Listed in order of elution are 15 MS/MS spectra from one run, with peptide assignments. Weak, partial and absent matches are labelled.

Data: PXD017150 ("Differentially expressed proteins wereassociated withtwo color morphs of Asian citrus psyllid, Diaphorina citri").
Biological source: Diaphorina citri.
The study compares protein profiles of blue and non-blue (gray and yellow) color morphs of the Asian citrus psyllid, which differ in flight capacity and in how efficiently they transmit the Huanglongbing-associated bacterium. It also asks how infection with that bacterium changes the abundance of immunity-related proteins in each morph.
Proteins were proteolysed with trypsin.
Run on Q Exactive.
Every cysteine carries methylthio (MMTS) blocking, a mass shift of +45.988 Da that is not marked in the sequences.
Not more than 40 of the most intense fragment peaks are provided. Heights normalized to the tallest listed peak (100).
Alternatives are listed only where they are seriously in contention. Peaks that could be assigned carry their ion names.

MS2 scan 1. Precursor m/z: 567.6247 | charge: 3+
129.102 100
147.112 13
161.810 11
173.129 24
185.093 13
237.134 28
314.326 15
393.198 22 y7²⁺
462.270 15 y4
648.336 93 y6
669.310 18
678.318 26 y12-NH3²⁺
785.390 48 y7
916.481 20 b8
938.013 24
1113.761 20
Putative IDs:
1. KSIQTETQHGESLSR (60%)
2. none of these (40%)

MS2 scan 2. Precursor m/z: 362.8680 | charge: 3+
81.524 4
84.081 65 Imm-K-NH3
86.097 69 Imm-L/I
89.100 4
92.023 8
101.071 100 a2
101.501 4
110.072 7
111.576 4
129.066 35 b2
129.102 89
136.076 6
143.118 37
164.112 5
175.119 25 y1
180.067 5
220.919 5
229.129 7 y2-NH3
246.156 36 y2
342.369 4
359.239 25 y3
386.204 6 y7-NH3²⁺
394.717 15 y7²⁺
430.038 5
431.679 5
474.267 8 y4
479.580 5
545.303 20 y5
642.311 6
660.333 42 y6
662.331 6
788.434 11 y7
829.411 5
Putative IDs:
1. GAGIKDADIAR (99%)

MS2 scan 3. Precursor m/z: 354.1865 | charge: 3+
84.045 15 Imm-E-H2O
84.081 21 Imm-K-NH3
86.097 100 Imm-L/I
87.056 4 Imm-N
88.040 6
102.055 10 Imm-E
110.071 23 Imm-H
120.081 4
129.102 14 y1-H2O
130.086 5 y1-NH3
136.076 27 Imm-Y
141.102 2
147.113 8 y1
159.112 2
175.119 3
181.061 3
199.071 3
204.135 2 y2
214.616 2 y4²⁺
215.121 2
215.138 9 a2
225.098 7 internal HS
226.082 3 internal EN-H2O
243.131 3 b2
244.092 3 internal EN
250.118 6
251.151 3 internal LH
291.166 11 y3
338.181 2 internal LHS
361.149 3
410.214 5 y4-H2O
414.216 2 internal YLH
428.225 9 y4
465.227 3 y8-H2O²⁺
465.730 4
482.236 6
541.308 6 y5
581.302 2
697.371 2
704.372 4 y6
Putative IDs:
1. LENYLHSGK (99%)

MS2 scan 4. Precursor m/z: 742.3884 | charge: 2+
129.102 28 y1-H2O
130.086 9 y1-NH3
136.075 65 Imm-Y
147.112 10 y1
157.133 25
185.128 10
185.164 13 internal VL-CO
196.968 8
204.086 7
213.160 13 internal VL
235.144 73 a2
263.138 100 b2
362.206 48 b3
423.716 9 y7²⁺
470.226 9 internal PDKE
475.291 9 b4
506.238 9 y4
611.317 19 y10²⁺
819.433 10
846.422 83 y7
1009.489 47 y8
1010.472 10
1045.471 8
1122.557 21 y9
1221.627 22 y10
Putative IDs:
1. YVVLYPDKEETK (99%)

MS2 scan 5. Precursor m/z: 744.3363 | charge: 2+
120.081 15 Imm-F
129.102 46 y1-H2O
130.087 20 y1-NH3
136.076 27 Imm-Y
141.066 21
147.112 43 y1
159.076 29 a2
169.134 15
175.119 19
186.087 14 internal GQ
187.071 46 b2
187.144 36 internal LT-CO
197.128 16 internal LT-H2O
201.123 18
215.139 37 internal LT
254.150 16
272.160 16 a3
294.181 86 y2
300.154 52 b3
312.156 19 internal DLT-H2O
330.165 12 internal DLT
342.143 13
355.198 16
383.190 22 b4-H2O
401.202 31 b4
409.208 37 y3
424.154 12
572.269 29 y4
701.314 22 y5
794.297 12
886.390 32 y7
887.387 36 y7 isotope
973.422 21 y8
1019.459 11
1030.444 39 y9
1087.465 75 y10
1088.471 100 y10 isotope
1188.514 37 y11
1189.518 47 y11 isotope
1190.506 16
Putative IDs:
1. ADLTGGSGQEYDFK (99%)

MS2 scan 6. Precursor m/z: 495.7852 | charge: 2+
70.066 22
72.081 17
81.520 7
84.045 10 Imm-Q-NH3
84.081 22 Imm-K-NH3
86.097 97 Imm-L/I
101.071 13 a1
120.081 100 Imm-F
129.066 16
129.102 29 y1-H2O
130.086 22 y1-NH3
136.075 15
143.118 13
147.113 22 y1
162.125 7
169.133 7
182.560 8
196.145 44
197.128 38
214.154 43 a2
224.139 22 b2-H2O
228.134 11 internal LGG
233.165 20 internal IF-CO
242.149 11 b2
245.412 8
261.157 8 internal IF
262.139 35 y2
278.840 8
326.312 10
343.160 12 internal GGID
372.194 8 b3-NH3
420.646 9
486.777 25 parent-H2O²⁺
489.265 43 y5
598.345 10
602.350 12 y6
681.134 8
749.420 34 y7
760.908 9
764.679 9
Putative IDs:
1. QIFLGGIDK (99%)

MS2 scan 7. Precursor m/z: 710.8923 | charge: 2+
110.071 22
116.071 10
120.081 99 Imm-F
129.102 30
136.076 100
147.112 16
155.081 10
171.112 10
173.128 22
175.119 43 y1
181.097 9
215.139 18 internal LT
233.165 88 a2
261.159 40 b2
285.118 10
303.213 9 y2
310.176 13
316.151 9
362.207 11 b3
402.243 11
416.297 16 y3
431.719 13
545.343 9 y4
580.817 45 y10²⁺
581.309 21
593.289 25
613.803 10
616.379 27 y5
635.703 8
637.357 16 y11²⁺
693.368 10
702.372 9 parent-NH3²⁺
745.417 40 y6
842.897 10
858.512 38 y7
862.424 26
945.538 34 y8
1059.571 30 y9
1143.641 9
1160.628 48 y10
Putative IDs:
1. FLTNSLEAELKR (99%)

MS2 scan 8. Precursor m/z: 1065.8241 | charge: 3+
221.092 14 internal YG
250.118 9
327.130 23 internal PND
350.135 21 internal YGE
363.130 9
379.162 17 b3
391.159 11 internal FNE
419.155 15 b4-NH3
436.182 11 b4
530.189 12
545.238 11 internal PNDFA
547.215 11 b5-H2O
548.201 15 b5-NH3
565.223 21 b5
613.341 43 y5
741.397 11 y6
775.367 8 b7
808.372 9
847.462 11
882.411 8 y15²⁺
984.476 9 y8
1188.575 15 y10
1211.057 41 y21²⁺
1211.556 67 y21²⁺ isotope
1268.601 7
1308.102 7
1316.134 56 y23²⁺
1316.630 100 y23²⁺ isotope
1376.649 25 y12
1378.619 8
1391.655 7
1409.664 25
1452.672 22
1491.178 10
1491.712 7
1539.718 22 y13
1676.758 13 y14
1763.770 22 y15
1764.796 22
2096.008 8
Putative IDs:
1. TNYGEPLPNDFAISHYGMGFNEQPVNQR (90%)

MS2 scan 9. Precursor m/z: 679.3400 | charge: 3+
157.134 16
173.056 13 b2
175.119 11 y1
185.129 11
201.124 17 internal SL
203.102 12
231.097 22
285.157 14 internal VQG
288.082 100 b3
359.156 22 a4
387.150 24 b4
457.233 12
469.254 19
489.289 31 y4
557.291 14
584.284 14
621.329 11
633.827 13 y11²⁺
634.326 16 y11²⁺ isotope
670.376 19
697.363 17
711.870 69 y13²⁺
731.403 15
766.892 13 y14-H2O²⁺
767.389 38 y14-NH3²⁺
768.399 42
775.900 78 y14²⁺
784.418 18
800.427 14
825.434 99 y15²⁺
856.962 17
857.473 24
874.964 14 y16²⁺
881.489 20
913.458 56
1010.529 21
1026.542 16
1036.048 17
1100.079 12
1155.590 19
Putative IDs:
1. DGDVVQGVYSLVEADGTRR (90%)

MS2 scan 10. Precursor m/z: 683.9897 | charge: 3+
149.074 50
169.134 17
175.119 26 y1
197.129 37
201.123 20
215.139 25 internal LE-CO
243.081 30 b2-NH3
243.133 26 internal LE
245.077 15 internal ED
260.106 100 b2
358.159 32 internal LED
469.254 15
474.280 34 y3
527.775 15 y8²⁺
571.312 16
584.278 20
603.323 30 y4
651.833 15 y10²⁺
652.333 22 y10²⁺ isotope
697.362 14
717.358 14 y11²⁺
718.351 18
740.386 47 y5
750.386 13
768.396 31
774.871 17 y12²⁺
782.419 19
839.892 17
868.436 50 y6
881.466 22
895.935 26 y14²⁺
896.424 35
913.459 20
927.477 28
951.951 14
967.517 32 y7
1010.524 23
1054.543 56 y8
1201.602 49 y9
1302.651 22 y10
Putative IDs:
1. MQLEDMTFSVQHEWIR (99%)

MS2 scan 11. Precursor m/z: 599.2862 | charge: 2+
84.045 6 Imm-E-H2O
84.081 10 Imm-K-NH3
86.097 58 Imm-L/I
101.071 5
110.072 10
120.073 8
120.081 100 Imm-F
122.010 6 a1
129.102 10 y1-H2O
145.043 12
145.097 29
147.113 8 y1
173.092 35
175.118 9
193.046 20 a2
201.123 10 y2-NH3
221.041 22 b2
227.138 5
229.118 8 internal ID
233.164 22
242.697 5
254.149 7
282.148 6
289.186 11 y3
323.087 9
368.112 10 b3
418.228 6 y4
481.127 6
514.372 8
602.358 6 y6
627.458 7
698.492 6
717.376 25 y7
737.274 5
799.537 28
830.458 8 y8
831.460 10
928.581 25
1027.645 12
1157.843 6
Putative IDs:
1. CAFIDAIEAAK (99%)

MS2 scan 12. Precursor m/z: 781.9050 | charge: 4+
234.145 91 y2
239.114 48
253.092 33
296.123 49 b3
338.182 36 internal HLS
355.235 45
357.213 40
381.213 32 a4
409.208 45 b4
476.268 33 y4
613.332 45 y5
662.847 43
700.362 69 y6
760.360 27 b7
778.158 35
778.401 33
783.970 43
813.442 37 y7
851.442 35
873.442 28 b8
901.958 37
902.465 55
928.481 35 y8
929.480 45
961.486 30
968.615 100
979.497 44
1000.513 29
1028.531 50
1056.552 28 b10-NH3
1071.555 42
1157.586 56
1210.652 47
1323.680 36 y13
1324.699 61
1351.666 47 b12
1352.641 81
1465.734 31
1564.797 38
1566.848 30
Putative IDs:
1. [Gln->pyro-Glu]-QSPLVDHLSLYDIVHTPGVAADLSHIESK (90%)

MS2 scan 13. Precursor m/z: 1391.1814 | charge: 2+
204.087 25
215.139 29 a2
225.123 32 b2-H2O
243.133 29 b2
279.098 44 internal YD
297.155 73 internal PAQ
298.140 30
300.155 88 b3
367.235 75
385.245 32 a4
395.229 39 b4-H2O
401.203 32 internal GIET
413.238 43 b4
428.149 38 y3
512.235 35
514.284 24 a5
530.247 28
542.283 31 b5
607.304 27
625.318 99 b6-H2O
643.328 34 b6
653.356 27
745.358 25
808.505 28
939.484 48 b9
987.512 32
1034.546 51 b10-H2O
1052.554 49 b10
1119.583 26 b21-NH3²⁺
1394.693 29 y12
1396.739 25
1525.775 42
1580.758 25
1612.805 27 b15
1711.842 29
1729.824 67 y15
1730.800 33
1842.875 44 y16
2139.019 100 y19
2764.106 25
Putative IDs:
1. ELGIETPAQLGYDKPELALESVYDM (90%)

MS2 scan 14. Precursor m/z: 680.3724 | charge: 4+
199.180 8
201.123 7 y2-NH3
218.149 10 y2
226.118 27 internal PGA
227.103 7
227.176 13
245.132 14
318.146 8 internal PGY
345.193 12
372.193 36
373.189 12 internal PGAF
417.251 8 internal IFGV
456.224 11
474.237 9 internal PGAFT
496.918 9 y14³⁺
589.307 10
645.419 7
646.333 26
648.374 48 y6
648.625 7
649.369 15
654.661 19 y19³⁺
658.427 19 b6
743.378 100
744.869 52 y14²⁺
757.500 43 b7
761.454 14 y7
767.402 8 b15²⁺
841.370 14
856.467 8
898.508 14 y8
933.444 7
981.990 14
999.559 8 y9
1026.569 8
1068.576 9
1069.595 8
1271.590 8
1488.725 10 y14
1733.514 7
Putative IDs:
1. KVIIFGVPGAFTPGCSVTHLPGYLAK (90%)

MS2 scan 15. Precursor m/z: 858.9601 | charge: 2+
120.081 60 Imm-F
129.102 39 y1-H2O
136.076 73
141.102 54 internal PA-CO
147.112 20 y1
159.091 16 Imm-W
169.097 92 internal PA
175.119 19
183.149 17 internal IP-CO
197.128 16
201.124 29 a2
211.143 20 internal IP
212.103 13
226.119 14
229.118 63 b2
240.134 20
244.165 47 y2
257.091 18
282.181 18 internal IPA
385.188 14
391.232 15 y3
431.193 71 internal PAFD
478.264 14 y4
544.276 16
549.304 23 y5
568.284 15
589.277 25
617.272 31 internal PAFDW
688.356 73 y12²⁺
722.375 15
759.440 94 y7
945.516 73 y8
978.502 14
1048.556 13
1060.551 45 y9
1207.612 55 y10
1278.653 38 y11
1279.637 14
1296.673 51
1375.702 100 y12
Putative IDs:
1. IDIPAFDWPIASFPK (90%)